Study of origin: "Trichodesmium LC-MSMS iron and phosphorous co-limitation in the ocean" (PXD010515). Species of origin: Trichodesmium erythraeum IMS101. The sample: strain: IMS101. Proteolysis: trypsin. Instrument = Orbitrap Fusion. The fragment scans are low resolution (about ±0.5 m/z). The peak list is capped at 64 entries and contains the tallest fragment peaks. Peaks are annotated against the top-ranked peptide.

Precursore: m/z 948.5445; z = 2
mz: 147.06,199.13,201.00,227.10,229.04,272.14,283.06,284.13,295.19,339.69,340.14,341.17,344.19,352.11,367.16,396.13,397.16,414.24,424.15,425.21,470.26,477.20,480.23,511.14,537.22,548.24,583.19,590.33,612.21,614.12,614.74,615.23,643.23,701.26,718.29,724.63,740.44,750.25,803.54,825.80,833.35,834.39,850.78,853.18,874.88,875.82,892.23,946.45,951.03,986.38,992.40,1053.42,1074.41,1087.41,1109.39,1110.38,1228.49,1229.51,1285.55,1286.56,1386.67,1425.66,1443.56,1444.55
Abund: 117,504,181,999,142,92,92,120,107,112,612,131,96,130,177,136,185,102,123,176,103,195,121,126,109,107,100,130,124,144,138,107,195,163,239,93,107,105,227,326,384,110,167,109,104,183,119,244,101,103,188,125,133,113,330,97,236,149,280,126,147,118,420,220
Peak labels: {"y1 +K": 147.06, "y5": 477.20, "y6 +I": 590.33, "y7 +Q": 718.29, "y8 +D": 833.35, "y9 +L": 946.45, "y10 +Q": 1074.41, "y12 +PG": 1228.49, "y12++": 614.74, "y13 +G": 1285.55, "y13++": 643.23, "y14 +T": 1386.67, "y15 +G": 1443.56, "b2 +LL": 227.10, "b3 +L": 340.14, "y2-NH3": 201.00, "y7-NH3": 701.26, "y15-H2O": 1425.66, "a2": 199.13, "a4": 425.21, "y8 13C": 834.39, "y12 13C": 1229.51, "y13 13C": 1286.56, "y15 13C": 1444.55}
Matches:
1) LLLIGTGPGQLDQITSAAK: 0.99
Mass error: +0.9 ppm
Explained intensity: 54%
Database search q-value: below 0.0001
Source protein: Precorrin-3 methyltransferase (Tery_4366, Q10WL6)
Taxon: Trichodesmium erythraeum
Precursor neutral mass: 1895.074 Da